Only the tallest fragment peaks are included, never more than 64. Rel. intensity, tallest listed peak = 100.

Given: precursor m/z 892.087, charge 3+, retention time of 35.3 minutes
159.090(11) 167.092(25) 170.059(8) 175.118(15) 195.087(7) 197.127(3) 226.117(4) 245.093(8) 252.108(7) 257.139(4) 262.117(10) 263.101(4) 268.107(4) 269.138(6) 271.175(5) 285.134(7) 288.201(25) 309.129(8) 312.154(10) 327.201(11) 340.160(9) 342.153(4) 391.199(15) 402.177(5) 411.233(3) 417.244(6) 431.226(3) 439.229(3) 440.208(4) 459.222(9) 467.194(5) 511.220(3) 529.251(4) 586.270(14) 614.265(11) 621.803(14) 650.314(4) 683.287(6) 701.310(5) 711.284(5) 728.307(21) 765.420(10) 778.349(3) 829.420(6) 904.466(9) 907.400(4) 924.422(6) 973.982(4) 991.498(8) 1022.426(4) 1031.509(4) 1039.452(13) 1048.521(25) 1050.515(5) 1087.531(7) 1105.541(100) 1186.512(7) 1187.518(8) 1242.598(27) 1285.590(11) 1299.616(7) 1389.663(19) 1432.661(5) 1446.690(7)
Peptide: FNTGH(cam)NPVDFVFHGGSGSTLEEIR - 0.70; something unlisted - 0.30
Annotated peaks: HG-CO internal at 167.092 | y_1 at 175.118 | HG internal at 195.087 | PV internal at 197.127 | b_2-NH3 at 245.093 | GH(cam) internal at 252.108 | FH-CO internal at 257.139 | b_2 at 262.117 | DF internal at 263.101 | y_2-NH3 at 271.175 | FH internal at 285.134 | y_2 at 288.201 | H(cam)N internal at 309.129 | PVD internal at 312.154 | FHG internal at 342.153 | b_4-H2O at 402.177 | y_3 at 417.244 | PVDF internal at 459.222 | NTGH(cam) internal at 467.194 | b_9-H2O++ at 511.220 | a_5 at 586.270 | b_5 at 614.265 | y_12++ at 621.803 | b_6-NH3 at 711.284 | b_6 at 728.307 | y_8 at 904.466 | b_8-NH3 at 907.400 | b_8 at 924.422 | y_18++ at 973.982 | y_9 at 991.498 | b_9-NH3 at 1022.426 | b_9 at 1039.452 | y_10 at 1048.521 | y_11-H2O at 1087.531 | y_11 at 1105.541 | b_10 at 1186.512 | b_10 M+1 at 1187.518 | y_12 at 1242.598 | b_11 at 1285.590 | y_13 at 1389.663 | b_12 at 1432.661

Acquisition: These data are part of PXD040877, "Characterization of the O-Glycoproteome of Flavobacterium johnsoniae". This sample is of Flavobacterium johnsoniae UW101 origin. Recorded for this sample: strain: UW101; material: soluble fraction; extract: SDS-PAGE gel bands, trypsin digest. Peptides were produced with trypsin as the protease. The instrument was Orbitrap Fusion Lumos.